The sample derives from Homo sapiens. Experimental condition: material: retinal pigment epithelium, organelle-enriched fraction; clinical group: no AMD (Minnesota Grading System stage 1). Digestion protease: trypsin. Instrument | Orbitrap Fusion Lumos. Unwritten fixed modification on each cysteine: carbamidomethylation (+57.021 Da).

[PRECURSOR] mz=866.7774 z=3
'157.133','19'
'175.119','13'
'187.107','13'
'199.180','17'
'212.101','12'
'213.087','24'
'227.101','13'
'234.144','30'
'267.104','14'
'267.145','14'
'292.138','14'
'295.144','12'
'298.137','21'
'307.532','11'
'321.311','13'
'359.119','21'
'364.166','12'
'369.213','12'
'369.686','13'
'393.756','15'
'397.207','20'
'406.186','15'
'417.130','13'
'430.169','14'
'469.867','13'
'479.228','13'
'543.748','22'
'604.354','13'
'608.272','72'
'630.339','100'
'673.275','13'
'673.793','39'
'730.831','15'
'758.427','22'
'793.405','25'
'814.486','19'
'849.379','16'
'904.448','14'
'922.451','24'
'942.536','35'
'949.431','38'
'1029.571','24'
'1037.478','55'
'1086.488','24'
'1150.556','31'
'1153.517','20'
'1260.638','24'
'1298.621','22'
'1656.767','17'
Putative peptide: AIKPGHPLQPDFFLDEYPEAVSK, 0.90
PTMs: none
Formula: C122H180N28O35
Precursor error: -2.4 ppm
Cleavages seen: 10 of 22
From protein: Hydroxysteroid dehydrogenase-like protein 2 (HSDL2, Q6YN16)
Location: 261-283
Measured neutral mass: 2597.310 Da
Termini: one end was not made by the enzyme
Marked peaks:
157.133 → a2
234.144 → y2
267.145 → y5²⁺
292.138 → internal PGH
298.137 → internal PEA
397.207 → y7²⁺
604.354 → b6
630.339 → y6
793.405 → y7
814.486 → b8
904.448 → y8-H2O
922.451 → y8
942.536 → b9
1037.478 → y9
1150.556 → y10
1656.767 → y14